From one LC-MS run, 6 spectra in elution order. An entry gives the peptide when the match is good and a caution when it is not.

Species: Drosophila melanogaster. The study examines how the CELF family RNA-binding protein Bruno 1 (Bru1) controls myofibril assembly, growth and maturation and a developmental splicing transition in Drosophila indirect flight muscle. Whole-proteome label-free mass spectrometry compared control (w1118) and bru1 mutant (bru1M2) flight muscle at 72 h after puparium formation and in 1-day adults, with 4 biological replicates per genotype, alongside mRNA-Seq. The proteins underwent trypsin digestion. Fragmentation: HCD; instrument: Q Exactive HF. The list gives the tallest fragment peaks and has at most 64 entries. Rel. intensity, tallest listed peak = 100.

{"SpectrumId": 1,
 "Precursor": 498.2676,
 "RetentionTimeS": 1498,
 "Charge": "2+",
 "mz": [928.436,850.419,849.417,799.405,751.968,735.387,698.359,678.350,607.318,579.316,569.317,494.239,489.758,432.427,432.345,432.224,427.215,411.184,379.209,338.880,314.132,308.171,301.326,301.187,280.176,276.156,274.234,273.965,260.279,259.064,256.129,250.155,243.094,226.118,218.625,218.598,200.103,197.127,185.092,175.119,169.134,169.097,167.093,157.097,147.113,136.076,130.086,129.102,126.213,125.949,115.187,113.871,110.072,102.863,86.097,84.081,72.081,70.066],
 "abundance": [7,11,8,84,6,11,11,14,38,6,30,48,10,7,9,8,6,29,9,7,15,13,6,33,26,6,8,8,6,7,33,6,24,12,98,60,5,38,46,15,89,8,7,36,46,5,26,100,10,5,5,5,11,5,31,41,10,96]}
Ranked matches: {"H(+57.02)IADLAGNK": "moderate, 70%"}
Precursor neutral mass: 994.521 Da
Assigned peaks:
129.102	y1-18
494.239	b4
147.113	y1
84.081	imm. K-17
607.318	b5
86.097	imm. L/I
130.086	y1-17
280.176	a2
678.350	b6
308.171	b2
110.072	imm. H
735.387	b7
489.758	prec-17^2+
379.209	b3
849.417	b8
167.093	a1

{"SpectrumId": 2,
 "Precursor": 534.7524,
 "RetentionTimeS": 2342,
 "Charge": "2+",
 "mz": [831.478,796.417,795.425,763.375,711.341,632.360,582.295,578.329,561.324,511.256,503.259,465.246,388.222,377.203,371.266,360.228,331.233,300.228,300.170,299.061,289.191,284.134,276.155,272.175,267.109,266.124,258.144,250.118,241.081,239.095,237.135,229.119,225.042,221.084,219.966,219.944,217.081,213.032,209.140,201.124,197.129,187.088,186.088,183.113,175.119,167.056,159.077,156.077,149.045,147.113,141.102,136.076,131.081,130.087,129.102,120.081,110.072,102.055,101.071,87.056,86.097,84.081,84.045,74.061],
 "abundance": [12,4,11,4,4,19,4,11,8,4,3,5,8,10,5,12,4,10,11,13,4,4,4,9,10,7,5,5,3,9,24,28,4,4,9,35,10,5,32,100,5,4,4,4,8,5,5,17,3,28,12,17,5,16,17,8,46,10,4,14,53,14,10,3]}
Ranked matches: {"DLEEANIQH": "strong, 85%"}
Modifications: none; Calculated monoisotopic mass: 1067.4884 Da; Precursor neutral mass: 1067.490 Da
Assigned peaks:
201.124	a2
86.097	imm. L/I
110.072	imm. H
229.119	b2
156.077	y1
87.056	imm. N
84.045	imm. E-18
102.055	imm. E
267.109	y2-17
266.124	y2-18
101.071	imm. Q
711.341	y6
511.256	y4
582.295	y5
284.134	y2

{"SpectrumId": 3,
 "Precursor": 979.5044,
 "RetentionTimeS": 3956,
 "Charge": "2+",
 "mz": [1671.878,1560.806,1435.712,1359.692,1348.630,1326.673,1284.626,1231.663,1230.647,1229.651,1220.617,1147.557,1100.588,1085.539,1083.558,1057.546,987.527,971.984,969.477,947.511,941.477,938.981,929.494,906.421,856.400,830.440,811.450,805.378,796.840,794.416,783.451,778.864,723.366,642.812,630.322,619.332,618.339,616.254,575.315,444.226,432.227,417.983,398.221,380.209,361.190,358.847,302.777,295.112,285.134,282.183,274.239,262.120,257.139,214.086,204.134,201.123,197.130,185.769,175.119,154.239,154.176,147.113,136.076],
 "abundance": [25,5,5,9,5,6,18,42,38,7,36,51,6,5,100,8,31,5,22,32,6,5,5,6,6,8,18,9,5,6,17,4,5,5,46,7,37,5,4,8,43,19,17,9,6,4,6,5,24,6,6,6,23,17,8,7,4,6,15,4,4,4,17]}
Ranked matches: {"HFIENTNLPFLPTPMGK selected as M+2": "strong, 90%"}
Modifications: none; Calculated monoisotopic mass: 1954.9975 Da; Precursor neutral mass: 1956.994 Da (M+2 peak)
Assigned peaks:
630.322	y6
432.227	y4
987.527	y9
1671.878	y15
285.134	b2
257.139	a2
969.477	b8
398.221	b3
380.209	b3-18
204.134	y2
941.477	a8
1326.673	b11
856.400	b7
147.113	y1

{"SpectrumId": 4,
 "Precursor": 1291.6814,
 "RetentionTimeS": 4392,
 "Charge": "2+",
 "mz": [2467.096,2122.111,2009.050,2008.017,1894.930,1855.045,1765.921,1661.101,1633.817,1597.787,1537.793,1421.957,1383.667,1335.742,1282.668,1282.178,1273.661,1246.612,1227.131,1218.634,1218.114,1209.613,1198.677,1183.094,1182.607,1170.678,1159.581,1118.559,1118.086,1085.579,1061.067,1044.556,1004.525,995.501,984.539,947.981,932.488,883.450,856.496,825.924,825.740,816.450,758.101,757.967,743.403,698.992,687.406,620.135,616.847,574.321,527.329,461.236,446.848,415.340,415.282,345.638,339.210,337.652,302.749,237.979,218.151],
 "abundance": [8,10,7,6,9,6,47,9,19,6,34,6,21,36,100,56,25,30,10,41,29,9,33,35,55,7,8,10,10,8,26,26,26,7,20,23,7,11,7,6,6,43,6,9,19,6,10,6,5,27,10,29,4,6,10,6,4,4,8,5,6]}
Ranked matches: {"RKLESELQTLHSDLDELLNEAK selected as M+1": "very strong, 99%"}
Modifications: none; Calculated monoisotopic mass: 2580.3395 Da; Precursor neutral mass: 2581.348 Da (M+1 peak)
Assigned peaks:
1282.668	prec-17^2+
1282.178	prec-18^2+
1182.607	b20^2+
1765.921	b15
816.450	y7
1335.742	b11
1537.793	b13
1198.677	b10
1246.612	y11
461.236	y4
1218.114	b21^2+
574.321	y5
1061.067	b18^2+
1044.556	y9
1004.525	b17^2+
947.981	b16^2+
1383.667	y12
984.539	b8
743.403	b6
883.450	b15^2+
527.329	b4
1118.086	b19^2+
687.406	y6
1894.930	b16
1209.613	b21-17^2+
1159.581	y10
1085.579	b9
995.501	b17-18^2+
856.496	b7
1170.678	a10
2008.017	b17
218.151	y2
1597.787	y14

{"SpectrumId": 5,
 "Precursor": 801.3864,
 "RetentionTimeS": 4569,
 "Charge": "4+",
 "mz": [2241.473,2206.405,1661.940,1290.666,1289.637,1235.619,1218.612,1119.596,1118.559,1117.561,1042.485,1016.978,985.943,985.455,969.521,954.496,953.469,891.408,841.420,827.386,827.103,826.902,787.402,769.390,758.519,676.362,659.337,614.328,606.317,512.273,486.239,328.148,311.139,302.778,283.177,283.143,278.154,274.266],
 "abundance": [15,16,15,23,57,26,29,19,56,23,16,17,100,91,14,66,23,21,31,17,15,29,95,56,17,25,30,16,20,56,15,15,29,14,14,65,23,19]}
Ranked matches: {"TPEALFQPSFLGMESC(+57.02)GIHETVYQSIMK selected as M+2": "strong, 90%"}
Modifications: carbamidomethylation on C16; Calculated monoisotopic mass: 3199.5028 Da; Precursor neutral mass: 3201.516 Da (M+2 peak)
Assigned peaks:
787.402	b7
985.455	y17^2+
512.273	b5
1118.559	b10
769.390	y6
659.337	b6
826.902	y14^2+
1235.619	y10
953.469	b9-18
278.154	y2
891.408	y15^2+
606.317	y5
328.148	b3
969.521	y8

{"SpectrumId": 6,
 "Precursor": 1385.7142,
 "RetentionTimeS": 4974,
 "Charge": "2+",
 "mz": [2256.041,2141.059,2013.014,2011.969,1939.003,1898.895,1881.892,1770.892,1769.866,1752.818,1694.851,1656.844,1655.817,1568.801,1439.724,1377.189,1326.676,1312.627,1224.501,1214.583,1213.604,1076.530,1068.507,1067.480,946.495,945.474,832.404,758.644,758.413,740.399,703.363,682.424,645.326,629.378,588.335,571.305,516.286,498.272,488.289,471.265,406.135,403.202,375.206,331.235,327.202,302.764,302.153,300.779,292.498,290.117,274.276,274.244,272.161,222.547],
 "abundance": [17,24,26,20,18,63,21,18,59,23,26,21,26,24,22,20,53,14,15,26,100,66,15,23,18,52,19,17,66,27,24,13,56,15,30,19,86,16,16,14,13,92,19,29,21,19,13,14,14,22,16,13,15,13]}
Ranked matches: {"ITGMLLEIENSELLHMIEDQEALK selected as M+1": "very strong, 99%"}
Modifications: none; Calculated monoisotopic mass: 2768.3976 Da; Precursor neutral mass: 2769.414 Da (M+1 peak)
Assigned peaks:
1213.604	y10
403.202	b4
516.286	b5
1076.530	y9
758.413	b7
1898.895	y16
1769.866	y15
1326.676	y11
588.335	y5
331.235	y3
740.399	b7-18
1655.817	y14
1568.801	y13
703.363	y6
2141.059	y18
290.117	TGM internal
1881.892	y16-17
832.404	y7
375.206	a4
571.305	y5-17
498.272	b5-18
488.289	a5
272.161	b3
629.378	b6
302.153	GML internal